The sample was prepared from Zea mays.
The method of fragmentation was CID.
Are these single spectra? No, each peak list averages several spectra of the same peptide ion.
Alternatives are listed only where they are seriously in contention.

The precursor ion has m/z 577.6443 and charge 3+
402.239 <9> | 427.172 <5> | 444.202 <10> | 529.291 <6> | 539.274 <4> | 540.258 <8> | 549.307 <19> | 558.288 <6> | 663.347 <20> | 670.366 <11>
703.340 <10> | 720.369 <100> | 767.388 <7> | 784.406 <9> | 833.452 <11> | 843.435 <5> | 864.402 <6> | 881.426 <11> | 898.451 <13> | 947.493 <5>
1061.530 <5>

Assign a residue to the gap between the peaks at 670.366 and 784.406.
The spacing comes out at 114.040. That corresponds to asparagine (N), residue mass 114.043.

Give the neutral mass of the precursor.
1729.911 Da, i.e. (m/z − 1.00728) × 3.

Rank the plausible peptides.
1) LNSELLNNLGNFINR (confidence 0.99)

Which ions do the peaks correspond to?
402.239 → y3
427.172 → b4-NH3
444.202 → b4
539.274 → b5-H2O
540.258 → b5-NH3
549.307 → y4
663.347 → y5
670.366 → b6
703.340 → y6-NH3
720.369 → y6
767.388 → b7-NH3
784.406 → b7
833.452 → y7
881.426 → b8-NH3
898.451 → b8
947.493 → y8
1061.530 → y9

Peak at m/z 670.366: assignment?
The peak at m/z 670.366 comes from b6, that is, the first 6 residues (LNSELL), charge 1+.

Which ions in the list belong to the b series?
b4, b6, b7 and b8.

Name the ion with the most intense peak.
The signal at m/z 720.369 is annotated y6: the last 6 residues (GNFINR), charge 1+.

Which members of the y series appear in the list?
y3, y4, y5, y6, y7, y8 and y9.